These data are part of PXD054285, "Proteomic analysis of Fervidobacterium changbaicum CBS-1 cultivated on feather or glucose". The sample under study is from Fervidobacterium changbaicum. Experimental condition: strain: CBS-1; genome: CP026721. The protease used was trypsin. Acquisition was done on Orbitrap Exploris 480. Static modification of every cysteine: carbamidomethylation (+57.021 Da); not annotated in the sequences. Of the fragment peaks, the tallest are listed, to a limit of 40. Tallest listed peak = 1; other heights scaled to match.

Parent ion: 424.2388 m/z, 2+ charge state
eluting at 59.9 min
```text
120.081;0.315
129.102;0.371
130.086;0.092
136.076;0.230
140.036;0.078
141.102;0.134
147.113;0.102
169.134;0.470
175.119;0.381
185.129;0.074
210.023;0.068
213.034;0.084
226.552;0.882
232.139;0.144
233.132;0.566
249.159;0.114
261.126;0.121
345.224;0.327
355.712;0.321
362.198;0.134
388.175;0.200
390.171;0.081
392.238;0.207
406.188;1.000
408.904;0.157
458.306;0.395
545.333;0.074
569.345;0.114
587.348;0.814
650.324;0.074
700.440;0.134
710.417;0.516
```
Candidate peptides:
- M[Oxidation]IEILGR (0.99)
Elemental formula: C36H66N10O11S
Bonds covered: 6 of 6
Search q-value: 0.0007
Observed mass: 846.463 Da
Order not shown by the fragments: none
Fragment ions:
  175.119 y1
  232.139 y2
  233.132 a2
  261.126 b2
  345.224 y3
  390.171 b3
  392.238 precursor-CH4SO 2+
  458.306 y4
  569.345 y5-H2O
  587.348 y5
  700.440 y6